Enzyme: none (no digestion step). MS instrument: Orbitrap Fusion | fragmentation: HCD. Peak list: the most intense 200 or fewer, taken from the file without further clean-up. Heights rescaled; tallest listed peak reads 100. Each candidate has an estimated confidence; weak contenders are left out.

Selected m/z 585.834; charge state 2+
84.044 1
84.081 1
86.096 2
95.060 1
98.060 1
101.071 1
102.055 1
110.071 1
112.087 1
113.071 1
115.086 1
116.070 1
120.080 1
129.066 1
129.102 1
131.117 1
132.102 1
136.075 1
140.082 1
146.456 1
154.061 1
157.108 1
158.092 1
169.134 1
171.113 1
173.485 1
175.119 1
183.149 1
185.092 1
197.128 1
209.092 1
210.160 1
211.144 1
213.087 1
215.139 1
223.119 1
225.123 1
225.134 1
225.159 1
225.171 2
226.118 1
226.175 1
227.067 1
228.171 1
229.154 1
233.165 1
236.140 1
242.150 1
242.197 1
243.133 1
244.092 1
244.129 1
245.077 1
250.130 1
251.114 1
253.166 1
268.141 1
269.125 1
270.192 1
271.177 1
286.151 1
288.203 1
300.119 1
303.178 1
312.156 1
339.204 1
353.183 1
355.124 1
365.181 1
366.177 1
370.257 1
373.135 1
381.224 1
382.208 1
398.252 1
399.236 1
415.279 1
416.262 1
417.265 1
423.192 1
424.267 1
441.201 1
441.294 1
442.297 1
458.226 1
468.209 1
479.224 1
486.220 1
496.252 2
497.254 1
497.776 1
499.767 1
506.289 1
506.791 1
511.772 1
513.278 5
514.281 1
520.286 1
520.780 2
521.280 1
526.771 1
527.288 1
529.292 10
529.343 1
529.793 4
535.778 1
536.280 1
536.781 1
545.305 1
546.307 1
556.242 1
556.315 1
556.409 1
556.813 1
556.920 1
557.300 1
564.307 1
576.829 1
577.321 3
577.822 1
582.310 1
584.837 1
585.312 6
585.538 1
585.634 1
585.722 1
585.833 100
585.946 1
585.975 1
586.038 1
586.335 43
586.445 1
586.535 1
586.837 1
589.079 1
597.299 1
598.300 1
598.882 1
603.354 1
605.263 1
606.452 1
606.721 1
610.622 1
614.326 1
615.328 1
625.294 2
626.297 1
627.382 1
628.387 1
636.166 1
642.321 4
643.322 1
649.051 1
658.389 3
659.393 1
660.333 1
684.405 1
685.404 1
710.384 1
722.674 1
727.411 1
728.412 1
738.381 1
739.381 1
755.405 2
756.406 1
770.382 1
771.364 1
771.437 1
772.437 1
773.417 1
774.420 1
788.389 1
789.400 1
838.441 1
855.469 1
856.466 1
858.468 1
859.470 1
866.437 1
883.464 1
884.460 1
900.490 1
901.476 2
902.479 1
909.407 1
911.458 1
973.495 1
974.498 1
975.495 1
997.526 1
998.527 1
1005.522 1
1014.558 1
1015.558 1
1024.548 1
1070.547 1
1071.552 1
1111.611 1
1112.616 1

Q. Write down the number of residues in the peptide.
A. Residues: 9.

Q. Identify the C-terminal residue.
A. L/I, that is, leucine or isoleucine.

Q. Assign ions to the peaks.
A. parent++ at 585.833, b4 at 513.278, b5 at 642.321, parent-NH3++ at 577.321, y5 at 658.389, b4-NH3 at 496.252, Imm-L/I at 86.096, b5-NH3 at 625.294, y7 at 901.476, b6 at 755.405, b7 at 883.464, parent-NH3++ M+1 at 577.822, a5 at 614.326, Imm-R-NH3 at 112.087, b5 M+1 at 643.322, y3 at 416.262, b8++ at 520.286, a6 at 727.411, y2-NH3 at 271.177, y8 at 1014.558, b4 M+1 at 514.281, b3-NH3 at 381.224, Imm-Q at 101.071, y6 at 773.417, Imm-E-H2O at 84.044, b3 at 398.252, b7 M+1 at 884.460, y5 M+1 at 659.393, y4 at 529.343, b2-NH3 at 253.166, a7 at 855.469, b6 M+1 at 756.406, b6-NH3 at 738.381, Imm-E at 102.055, y7 M+1 at 902.479, b7-NH3 at 866.437, b4-NH3 M+1 at 497.254, int(LQ) at 242.150, y2 at 288.203, int(QDE) at 373.135, b2 at 270.192, y3-NH3 at 399.236, y1 at 132.102, b5-NH3 M+1 at 626.297, y8 M+1 at 1015.558, int(LQDE) at 486.220, b8-NH3++ at 511.772, int(DE) at 245.077, parent-H2O++ at 576.829, a6 M+1 at 728.412, int(EI-CO) at 215.139, int(QDE-H2O) at 355.124, a5 M+1 at 615.328, y8-NH3 at 997.526, b6-NH3 M+1 at 739.381, a7 M+1 at 856.466, int(QD) at 244.092, y3 M+1 at 417.265, y6 M+1 at 774.420, int(EI) at 243.133, a2 at 242.197, a3 at 370.257, int(DE-H2O) at 227.067, int(EI-H2O) at 225.123

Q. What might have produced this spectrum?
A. RLQDEIQRL
ID confidence: very strong, 99%
Other possibilities: none found

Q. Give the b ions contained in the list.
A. b2, b3, b4, b5, b6, b7 and b8.

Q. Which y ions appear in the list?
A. y1, y2, y3, y4, y5, y6, y7 and y8.

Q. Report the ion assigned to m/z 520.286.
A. The peak at m/z 520.286 is the ion b8++, which here means the first 8 residues (RLQDEIQR), charge 2+.